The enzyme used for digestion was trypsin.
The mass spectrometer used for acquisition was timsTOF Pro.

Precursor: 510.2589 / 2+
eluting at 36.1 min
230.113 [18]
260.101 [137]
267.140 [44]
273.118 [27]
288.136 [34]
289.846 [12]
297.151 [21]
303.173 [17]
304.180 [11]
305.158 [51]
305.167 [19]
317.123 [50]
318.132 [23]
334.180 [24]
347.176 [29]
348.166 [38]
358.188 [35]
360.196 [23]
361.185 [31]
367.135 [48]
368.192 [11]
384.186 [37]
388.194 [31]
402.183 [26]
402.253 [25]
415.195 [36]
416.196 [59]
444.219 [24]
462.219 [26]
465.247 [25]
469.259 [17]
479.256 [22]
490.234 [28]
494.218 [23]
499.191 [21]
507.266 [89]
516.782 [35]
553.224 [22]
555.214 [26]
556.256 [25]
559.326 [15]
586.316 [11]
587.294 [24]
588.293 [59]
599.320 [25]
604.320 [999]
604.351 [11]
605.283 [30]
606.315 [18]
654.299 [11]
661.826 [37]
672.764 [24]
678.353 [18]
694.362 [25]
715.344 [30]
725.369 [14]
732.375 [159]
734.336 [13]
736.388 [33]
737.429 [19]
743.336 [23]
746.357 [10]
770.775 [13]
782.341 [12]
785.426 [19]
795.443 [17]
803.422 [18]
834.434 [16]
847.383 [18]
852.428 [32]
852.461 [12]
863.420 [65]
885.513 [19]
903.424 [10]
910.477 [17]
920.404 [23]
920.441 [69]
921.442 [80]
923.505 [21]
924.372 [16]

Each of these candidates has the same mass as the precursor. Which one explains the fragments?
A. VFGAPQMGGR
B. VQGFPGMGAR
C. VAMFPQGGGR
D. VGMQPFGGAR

Select D (VGMQPFGGAR). How many b and y ions match? 1 for A, 3 for B, 1 for C and 9 for D.

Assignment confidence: firm
Peak labels: 288.136 (b3), 303.173 (y3), 360.196 (y4), 416.196 (b4), 490.234 (y5-NH3), 507.266 (y5), 587.294 (y6-NH3), 604.320 (y6), 715.344 (y7-NH3), 732.375 (y7), 863.420 (y8), 903.424 (y9-NH3), 920.441 (y9), 921.442 (y9 13C)